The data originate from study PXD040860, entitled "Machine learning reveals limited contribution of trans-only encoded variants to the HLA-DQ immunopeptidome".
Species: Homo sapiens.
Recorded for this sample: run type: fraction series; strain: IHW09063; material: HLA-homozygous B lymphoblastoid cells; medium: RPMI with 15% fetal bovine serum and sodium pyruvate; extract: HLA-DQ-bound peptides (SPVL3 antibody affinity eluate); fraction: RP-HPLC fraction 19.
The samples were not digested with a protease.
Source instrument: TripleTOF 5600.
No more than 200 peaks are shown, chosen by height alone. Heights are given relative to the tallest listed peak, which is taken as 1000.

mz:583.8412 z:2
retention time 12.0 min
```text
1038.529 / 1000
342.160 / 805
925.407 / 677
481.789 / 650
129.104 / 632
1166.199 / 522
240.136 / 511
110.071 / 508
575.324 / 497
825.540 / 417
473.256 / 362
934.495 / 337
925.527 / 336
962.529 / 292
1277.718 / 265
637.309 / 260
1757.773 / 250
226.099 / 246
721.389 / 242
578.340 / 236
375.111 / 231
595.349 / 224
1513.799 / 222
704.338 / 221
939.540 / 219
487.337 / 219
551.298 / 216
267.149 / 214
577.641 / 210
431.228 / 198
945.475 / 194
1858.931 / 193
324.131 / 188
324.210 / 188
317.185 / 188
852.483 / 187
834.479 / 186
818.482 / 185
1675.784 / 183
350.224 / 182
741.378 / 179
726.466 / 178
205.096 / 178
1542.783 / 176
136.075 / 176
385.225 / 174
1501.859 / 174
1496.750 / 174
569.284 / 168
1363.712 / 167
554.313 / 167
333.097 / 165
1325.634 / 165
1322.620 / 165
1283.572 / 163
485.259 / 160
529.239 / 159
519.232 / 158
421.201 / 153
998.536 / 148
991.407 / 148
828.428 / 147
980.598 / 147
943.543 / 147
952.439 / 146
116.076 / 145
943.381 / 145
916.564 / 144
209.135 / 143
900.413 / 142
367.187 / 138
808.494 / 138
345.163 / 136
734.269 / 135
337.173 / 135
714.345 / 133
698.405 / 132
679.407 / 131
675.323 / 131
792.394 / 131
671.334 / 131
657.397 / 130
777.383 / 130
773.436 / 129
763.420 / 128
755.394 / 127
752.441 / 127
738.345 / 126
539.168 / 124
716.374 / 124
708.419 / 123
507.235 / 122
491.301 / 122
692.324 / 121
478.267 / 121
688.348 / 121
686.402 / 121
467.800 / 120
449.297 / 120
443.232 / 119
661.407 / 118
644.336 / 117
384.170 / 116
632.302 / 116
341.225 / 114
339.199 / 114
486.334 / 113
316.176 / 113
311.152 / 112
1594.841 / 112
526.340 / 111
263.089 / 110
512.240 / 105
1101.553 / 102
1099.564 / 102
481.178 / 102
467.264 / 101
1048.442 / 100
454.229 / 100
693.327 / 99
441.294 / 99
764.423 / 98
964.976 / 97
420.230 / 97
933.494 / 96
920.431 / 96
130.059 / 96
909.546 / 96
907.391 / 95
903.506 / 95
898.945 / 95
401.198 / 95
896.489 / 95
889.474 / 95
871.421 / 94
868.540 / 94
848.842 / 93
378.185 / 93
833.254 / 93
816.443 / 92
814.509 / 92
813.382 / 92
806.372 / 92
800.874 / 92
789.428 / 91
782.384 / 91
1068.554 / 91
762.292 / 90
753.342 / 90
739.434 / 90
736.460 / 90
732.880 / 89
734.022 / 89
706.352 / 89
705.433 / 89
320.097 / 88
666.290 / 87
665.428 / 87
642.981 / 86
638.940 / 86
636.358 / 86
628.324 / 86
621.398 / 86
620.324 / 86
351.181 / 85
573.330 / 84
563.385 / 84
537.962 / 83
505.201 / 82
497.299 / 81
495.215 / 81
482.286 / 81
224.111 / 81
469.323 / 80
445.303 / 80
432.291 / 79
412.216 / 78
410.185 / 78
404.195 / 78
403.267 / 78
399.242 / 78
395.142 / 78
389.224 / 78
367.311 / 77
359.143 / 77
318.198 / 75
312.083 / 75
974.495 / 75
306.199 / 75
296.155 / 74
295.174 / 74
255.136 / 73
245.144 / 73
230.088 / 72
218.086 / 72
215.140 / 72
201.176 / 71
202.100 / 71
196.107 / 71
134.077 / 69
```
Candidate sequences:
1. KEKQVLVHW (0.98)
PTMs: none; Chemical formula: C55H87N15O13; Mass error: +6.1 ppm; Share of listed intensity explained: 17%; Cleavages seen: 5 of 8; Protein match: SWI/SNF complex subunit SMARCC1 (SMARCC1, Q92922); Residues: 225-233; Species: Homo sapiens; Measured neutral mass: 1165.668 Da
Explained peaks: 110.07 H immonium, 205.10 y1+, 240.14 b2-H2O+, 341.23 internal QVL, 342.16 y2+, 350.22 internal LVH, 449.30 internal VLVH, 469.32 internal KQVL, 481.79 b8++, 482.29 b8++ iso1, 554.31 y4+, 575.32 precursor-NH3++, 595.35 b5-H2O+, 708.42 b6-H2O+, 726.47 b6+, 808.49 b7-NH3+, 825.54 b7+, 909.55 y7+